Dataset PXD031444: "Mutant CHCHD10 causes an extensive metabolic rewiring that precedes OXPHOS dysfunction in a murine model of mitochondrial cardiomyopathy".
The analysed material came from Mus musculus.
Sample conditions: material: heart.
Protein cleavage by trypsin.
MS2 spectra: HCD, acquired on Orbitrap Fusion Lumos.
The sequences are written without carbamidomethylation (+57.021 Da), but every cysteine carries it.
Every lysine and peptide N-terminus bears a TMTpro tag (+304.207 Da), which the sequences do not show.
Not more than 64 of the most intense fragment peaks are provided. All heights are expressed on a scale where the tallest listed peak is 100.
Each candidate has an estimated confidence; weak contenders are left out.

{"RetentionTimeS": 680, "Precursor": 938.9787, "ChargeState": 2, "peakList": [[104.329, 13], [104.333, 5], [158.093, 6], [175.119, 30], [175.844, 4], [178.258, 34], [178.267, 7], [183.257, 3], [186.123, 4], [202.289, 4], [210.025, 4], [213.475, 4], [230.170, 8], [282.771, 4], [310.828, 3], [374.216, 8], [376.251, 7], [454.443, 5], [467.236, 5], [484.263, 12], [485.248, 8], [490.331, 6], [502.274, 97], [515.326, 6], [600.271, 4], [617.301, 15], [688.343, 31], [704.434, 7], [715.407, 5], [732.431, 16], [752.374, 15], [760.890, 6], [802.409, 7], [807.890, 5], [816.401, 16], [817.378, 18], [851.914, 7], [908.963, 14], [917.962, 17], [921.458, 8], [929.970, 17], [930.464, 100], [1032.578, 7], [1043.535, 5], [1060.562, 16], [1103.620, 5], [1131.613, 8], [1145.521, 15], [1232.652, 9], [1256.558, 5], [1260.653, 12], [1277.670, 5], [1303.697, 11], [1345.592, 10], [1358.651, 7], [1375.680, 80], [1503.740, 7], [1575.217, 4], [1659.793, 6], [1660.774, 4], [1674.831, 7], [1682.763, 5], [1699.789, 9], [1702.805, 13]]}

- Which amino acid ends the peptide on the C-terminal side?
  Arginine [R].

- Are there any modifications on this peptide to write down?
  No, none to report.

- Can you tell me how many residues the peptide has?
  Its length is 14 residues.

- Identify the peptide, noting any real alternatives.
  * ARAEAQEAEDQQAR: 99%

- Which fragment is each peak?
  y1+ 175.119
y3+ 374.216
y4+ 502.274
y5+ 617.301
y7+ 817.378
y10+ 1145.521
y12+ 1345.592
b1+ 376.251
b4+ 732.431
b7+ 1060.562
b8+ 1131.613
b9+ 1260.653
b10+ 1375.680
b10++ 688.343
b11+ 1503.740
b11++ 752.374
b12++ 816.401
b13++ 851.914
y1-NH3+ 158.093
y4-H2O+ 484.263
y4-NH3+ 485.248
y5-NH3+ 600.271
y11-H2O+ 1256.558
b2-NH3+ 515.326
b4-NH3+ 715.407
b7-NH3+ 1043.535
b10-NH3+ 1358.651
b12-NH3++ 807.890
a4+ 704.434
a7+ 1032.578
a8+ 1103.620
a9+ 1232.652
prec-H2O++ 929.970
prec-NH3++ 930.464

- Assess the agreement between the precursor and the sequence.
  Expected m/z 938.9753; deviation +3.7 ppm.

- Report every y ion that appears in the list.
  y1, y3, y4, y5, y7, y10 and y12.

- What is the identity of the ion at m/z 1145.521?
  m/z 1145.521 is due to y10+, that is, the last 10 residues (AQEAEDQQAR), charge 1+.

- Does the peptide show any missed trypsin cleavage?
  1, namely after R2.